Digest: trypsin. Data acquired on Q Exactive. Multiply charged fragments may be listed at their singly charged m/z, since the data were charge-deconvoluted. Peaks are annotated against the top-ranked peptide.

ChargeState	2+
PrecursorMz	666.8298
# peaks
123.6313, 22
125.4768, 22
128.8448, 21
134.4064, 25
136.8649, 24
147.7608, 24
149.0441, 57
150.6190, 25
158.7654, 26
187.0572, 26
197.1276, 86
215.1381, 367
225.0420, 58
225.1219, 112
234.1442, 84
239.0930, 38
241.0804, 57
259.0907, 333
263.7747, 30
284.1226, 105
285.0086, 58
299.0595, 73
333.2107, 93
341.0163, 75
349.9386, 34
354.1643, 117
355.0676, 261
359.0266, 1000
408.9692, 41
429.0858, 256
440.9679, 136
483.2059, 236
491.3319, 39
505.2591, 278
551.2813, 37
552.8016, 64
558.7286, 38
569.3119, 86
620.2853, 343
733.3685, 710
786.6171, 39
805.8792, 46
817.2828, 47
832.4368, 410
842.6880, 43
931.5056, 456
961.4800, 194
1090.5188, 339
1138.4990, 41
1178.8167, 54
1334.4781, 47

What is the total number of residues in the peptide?
Its length is 12 residues.

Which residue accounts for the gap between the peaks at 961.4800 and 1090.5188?
The difference is 129.0388, which corresponds to glutamate (E), residue mass 129.0426.

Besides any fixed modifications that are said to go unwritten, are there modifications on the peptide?
No reportable modification.

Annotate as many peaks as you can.
234.14 y(2) +SK | 333.21 y(3) +V | 505.26 y(5) +GD | 620.29 y(6) +D | 733.37 y(7) +L | 832.44 y(8) +V | 961.48 y(9) +E | 1090.52 y(10) +E | 225.12 b(2)-18 | 354.16 b(3)-18 | 483.21 b(4)-18 | 215.14 a(2) | 241.08 EE-18 internal | 259.09 EE internal

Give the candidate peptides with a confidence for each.
EIEEVLDGDVSK
Reliability: 99%

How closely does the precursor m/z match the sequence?
-0.4 ppm, based on a calculated m/z of 666.8301.